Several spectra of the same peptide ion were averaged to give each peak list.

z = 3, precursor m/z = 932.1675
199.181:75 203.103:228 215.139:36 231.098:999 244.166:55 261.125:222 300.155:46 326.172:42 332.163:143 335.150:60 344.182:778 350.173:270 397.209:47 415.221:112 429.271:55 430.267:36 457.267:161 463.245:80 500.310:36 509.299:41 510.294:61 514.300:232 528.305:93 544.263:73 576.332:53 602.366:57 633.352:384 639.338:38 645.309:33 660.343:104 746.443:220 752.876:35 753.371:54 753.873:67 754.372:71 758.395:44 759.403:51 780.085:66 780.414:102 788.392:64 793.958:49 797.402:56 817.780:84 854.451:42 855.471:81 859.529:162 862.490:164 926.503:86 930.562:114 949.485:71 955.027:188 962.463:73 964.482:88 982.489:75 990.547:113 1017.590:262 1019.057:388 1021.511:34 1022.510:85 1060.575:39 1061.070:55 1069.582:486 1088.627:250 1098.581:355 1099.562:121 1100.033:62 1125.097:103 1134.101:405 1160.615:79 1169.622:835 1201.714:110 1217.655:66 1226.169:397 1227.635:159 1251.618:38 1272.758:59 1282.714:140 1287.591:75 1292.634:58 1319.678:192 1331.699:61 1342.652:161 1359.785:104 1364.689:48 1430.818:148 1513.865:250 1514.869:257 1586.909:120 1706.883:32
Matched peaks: 335.150 y2 +C[Carbamidomethyl]R, 463.245 y3 +K, 576.332 y4 +L, 633.352 y5 +G, 746.443 y6 +L, 859.529 y7 +L, 430.267 y7²⁺, 930.562 y8 +A, 1017.590 y9 +S, 509.299 y9²⁺, 1088.627 y10 +A, 1201.714 y11 +L, 1272.758 y12 +A, 1359.785 y13 +S, 1430.818 y14 +A, 1586.909 y16 +GV, 793.958 y16²⁺, 862.490 y17²⁺ +H, 955.027 y19²⁺ +GQ, 990.547 y20²⁺ +A, 1019.057 y21²⁺ +G, 1069.582 y22²⁺ +T, 1134.101 y23²⁺ +E, 1169.622 y24²⁺ +A, 1226.169 y25²⁺ +I, 817.780 y25³⁺, 1282.714 y26²⁺ +I, 855.471 y26³⁺, 231.098 b2 +TE, 344.182 b3 +I, 457.267 b4 +I, 528.305 b5 +A, 758.395 b7 +ET, 1364.689 b14, 797.402 b17²⁺ +ASA, 1706.883 b18 +L, 1060.575 y22-H2O²⁺, 1061.070 y22-NH3²⁺, 1125.097 y23-H2O²⁺, 1160.615 y24-H2O²⁺, 1217.655 y25-NH3²⁺, 326.172 b3-H2O, 510.294 b5-H2O, 639.338 b6-H2O, 752.876 b16-H2O²⁺, 753.371 b16-NH3²⁺, 788.392 b17-H2O²⁺, 203.103 a2, 429.271 a4, 500.310 a5, 415.221 int(IAET), 753.873 b16-NH3²⁺+i, 754.372 b16-NH3²⁺+2i
Best match: TEIIAETGAGQHGVASALASALLGLKC[Carbamidomethyl]R
Assignment confidence: very strong, 99%
Not ruled out: n/a
Calculated monoisotopic mass: 2793.4807 Da
Bond coverage: 23 of 27
Order not shown by the fragments: T1-E2, G10-Q11, G13-V14, C27-R28

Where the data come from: Taxon: Escherichia coli. Fragmentation technique: HCD.